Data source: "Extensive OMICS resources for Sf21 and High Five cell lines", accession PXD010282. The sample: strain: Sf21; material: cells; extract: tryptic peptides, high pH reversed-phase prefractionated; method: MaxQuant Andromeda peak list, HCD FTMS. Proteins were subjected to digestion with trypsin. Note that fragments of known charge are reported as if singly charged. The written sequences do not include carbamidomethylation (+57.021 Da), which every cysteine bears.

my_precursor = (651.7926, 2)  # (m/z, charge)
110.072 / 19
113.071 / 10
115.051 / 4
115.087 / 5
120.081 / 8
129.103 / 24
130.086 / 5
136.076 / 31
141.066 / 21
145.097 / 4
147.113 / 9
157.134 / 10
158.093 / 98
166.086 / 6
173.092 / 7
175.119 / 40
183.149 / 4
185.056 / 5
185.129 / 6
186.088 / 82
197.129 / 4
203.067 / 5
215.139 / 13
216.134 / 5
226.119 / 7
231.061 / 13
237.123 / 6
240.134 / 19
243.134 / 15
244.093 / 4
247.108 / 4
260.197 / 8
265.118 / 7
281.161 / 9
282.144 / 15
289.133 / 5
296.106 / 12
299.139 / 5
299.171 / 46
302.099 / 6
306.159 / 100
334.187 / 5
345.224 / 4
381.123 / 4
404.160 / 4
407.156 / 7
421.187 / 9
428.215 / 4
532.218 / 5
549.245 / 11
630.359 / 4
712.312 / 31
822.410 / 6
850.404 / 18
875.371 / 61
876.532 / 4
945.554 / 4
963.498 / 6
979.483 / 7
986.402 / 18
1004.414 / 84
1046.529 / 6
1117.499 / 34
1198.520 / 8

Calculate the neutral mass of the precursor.
First m/z − 1.00728, then × 2: 1301.571 Da.

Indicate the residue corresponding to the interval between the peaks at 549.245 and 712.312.
It works out to 163.067, which fits tyrosine (Y) (residue mass 163.063).

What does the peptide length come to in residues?
10 amino acid residues.

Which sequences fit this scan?
NAIEYYQDMR [very strong, 99%]

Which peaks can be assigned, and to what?
175.12 (y1 +R), 306.16 (y2 +M), 421.19 (y3 +D), 549.25 (y4 +Q), 712.31 (y5 +Y), 875.37 (y6 +Y), 1004.41 (y7 +E), 1117.50 (y8 +I), 186.09 (b2 +NA), 299.17 (b3 +I), 428.22 (b4 +E), 289.13 (y2-NH3), 404.16 (y3-NH3), 532.22 (y4-NH3), 986.40 (y7-H2O), 281.16 (b3-H2O), 282.14 (b3-NH3), 158.09 (a2), 157.13 (int AI-CO), 185.13 (int AI), 215.14 (int IE-CO), 243.13 (int IE), 244.09 (int QD), 407.16 (int YQD), 136.08 (immonium Y)

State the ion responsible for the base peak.
At m/z 306.159: y2, corresponding to the last 2 residues (MR), charge 1+.

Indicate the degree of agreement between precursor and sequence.
Error in ppm: -0.3 (calculated m/z 651.7928).